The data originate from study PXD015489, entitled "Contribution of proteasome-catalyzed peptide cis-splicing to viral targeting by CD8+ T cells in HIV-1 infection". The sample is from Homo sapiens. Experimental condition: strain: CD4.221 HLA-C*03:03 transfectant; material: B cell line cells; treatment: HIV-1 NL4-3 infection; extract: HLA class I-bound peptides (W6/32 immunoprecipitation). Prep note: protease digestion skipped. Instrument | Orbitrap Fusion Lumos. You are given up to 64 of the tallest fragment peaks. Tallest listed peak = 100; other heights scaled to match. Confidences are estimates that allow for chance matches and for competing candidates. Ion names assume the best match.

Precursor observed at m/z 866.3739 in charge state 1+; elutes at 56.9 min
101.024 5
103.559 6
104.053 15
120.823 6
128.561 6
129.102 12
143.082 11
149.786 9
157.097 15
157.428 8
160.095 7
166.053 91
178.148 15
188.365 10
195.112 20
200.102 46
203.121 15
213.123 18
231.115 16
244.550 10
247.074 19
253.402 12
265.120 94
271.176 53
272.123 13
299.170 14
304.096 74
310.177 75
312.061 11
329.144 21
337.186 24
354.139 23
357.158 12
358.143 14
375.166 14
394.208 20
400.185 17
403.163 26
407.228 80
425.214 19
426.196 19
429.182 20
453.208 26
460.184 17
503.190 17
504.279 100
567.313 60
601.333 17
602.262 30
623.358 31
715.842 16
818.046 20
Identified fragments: 166.053 (y1+), 265.120 (y2+), 143.082 (b2+), 200.102 (b3+), 299.170 (b4+), 602.262 (b7+), 453.208 (b6-H2O+), 271.176 (a4+), 272.123 (int VGD), 304.096 (int GDM), 329.144 (int GVGD), 403.163 (int VGDM), 104.053 (immonium M)
Putative peptide: AAGVGDMVM[+15.9949]
P(correct): 99%
Alternatives: none
PTMs: oxidation on M9
Monoisotopic mass: 865.3674 Da
Precursor error: -0.9 ppm
Bond coverage: 5 of 8
Organism: Homo sapiens
Residues whose order the peaks leave open: G5-M7